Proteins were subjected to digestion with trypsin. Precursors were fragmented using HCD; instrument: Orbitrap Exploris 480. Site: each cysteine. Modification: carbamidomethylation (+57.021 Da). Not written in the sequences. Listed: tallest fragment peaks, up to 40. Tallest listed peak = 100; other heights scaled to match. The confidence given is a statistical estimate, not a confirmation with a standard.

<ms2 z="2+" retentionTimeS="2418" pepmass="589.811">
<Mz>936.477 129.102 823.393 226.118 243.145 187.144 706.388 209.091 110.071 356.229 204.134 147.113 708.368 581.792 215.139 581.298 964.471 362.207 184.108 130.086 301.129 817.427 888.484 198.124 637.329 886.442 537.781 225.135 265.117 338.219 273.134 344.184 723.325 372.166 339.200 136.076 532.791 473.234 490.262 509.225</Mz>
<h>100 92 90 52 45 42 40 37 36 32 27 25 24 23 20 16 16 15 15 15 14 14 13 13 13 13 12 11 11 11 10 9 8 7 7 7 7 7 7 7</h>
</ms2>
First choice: NKIDAFQGTGK (0.99)
Modified residues: none
Calculated monoisotopic mass: 1177.6091 Da
Bonds covered: 9 of 10
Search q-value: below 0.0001
Neutral mass: 1177.607 Da
Residues whose order the peaks leave open: G8-T9
Assignments: y(1)-H2O (129.10); y(1)-NH3 (130.09); y(1) (147.11); y(2) (204.13); b(2)-H2O (225.14); b(2)-NH3 (226.12); b(2) (243.15); b(3)-H2O (338.22); b(3)-NH3 (339.20); b(3) (356.23); y(4) (362.21); y(5)-NH3 (473.23); y(5) (490.26); y(10)^2 (532.79); precursor-NH3^2 (581.30); y(6) (637.33); y(7) (708.37); b(7) (817.43); y(8) (823.39); y(9) (936.48)